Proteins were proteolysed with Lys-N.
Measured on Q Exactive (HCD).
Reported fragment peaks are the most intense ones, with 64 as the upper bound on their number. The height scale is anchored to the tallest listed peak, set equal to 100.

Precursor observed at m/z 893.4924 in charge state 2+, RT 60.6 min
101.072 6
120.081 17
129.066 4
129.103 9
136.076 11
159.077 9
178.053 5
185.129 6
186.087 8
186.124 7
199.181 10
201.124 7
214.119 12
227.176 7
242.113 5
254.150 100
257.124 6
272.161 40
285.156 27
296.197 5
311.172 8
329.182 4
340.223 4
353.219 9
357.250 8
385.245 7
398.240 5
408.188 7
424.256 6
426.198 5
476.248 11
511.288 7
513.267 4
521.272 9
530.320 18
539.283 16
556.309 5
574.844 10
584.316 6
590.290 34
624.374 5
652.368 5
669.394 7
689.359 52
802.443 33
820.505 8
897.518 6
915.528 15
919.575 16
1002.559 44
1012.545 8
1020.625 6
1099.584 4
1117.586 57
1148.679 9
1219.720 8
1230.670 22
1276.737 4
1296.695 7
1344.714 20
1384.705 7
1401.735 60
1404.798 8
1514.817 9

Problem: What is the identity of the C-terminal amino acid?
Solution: S (serine).

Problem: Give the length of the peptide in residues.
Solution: 17 residues long.

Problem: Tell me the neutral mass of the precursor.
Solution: The expression (m/z − 1.00728) × 2 evaluates to 1784.970 Da.

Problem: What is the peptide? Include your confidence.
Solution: ASLLGNLDSLIVNRVDS
Certainty: 99%

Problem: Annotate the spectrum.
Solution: b2 159.077; internal VN-CO 186.124; internal LL-CO 199.181; internal SL 201.124; internal VN 214.119; internal LL 227.176; b3-H2O 254.150; b3 272.161; internal LGN 285.156; a4 357.250; b4 385.245; internal LLGN 398.240; b5-H2O 424.256; y4 476.248; b6-NH3 539.283; b6 556.309; y5 590.290; b7-NH3 652.368; b7 669.394; y6 689.359; y7 802.443; y8-H2O 897.518; y8 915.528; y9 1002.559; y10-H2O 1099.584; y10 1117.586; y11 1230.670; y12 1344.714; y13-NH3 1384.705; y13 1401.735; y14 1514.817